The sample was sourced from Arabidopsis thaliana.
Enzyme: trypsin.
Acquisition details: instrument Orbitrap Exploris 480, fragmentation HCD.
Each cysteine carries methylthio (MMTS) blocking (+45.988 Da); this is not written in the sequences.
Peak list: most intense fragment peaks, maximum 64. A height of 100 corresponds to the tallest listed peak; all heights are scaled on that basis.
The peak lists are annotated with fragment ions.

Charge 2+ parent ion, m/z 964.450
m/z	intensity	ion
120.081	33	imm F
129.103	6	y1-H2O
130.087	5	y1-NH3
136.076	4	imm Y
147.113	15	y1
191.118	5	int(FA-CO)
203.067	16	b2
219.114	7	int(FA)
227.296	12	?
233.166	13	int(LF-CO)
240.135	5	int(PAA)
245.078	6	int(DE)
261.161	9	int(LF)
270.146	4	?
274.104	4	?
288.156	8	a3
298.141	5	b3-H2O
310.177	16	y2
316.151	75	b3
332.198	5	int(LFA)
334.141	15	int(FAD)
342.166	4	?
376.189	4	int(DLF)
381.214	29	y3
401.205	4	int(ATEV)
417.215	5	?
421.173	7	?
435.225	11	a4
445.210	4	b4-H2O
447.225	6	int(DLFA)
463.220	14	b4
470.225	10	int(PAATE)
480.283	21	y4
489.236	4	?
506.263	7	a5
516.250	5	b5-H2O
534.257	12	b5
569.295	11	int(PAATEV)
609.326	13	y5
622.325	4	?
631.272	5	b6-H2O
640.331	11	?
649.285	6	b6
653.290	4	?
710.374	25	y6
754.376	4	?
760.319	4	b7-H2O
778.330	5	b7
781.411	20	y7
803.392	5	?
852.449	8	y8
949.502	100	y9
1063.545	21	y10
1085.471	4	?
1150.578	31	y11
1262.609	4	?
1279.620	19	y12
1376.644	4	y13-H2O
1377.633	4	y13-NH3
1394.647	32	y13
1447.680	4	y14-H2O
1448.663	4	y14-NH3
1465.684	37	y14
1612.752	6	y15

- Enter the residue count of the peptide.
  18 residues long.

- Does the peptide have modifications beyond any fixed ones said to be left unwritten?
  No modification to report.

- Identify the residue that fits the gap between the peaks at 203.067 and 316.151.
  Difference 113.084, in line with leucine or isoleucine (L/I) (residue mass 113.084).

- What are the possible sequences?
  SDLFADESNPAATEVAYK
Confidence: confident

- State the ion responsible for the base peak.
  Ion: y9. m/z: 949.502. Corresponds to the last 9 residues (PAATEVAYK), charge 1+.

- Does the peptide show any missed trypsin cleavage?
  It has none.